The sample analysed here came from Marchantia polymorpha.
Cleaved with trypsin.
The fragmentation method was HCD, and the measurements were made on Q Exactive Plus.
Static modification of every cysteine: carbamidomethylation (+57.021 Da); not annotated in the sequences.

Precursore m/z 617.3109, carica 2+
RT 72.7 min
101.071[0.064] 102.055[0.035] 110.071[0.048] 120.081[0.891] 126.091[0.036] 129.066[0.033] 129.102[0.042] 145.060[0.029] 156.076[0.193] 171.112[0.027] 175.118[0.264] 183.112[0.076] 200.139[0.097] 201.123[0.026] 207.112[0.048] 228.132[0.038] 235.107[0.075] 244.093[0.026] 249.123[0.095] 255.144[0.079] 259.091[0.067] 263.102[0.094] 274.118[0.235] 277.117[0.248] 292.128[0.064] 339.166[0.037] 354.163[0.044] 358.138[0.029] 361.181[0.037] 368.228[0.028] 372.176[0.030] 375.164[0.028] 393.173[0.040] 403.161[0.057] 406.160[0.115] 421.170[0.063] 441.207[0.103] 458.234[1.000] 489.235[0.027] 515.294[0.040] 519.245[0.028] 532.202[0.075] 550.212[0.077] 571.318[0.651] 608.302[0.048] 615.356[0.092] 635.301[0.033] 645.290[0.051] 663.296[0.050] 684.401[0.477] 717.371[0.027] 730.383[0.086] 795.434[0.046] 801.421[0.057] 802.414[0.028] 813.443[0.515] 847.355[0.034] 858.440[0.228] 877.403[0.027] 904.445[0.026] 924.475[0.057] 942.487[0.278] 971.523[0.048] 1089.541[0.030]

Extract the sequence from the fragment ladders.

Neutral mass 1232.607 Da (precursor m/z 617.3109, 2+).

Reading the y ions from the C-terminus, with water plus a proton (19.018) as the start:
y1 175.118: +156.100 = R
y(n) 361.181: +186.063 = tentatively W, or A + D, or E + G, order unknown
y(n) 458.234: +97.053 = P
y(n) 571.318: +113.084 = L/I
y(n) 684.401: +113.083 = L/I
y(n) 813.443: +129.042 = E
y(n) 942.487: +129.044 = E
Interval from the last y ion to the full peptide (MH+): 291.13 = tentatively Q + Y, order unknown

b ladder as read from the N-terminus, with a proton (1.007) as the base:
b2 145.060: +144.053 = tentatively G + S, order unknown
b3 292.128: +147.068 = F
b4 421.170: +129.042 = E
b5 550.212: +129.042 = E
b6 663.296: +113.084 = L/I

Putting the steps together: [gap 144.053]FEELLP[gap 186.063]R. This is not a full sequence. Leu and Ile weigh the same, so both are written L.

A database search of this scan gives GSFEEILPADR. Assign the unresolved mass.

144.053 = GS (calculated 144.053)
186.063 = AD (calculated 186.064)
Calculated mass 1232.604 Da; observed 1232.607 Da.

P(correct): 99%
Peak identities:
ion	m/z
y4+	458.234
F immonium	120.081
y5+	571.318
y7+	813.443
y6+	684.401
y8+	942.487
y1+	175.118
FE internal	277.117
b3-H2O+	274.118
FEE internal	406.160
y4-NH3+	441.207
FE-CO internal	249.123
b5+	550.212
SF internal	235.107
b5-H2O+	532.202
EE internal	259.091
b3+	292.128
b4+	421.170
b4-H2O+	403.161
y8-H2O+	924.475
b6-H2O+	645.290
b6+	663.296
precursor-H2O++	608.302
SF-CO internal	207.112
y7-H2O+	795.434
EEI-H2O internal	354.163
a4+	393.173
y3+	361.181
E immonium	102.055
a6+	635.301
EEI internal	372.176
b2+	145.060
FEEI internal	519.245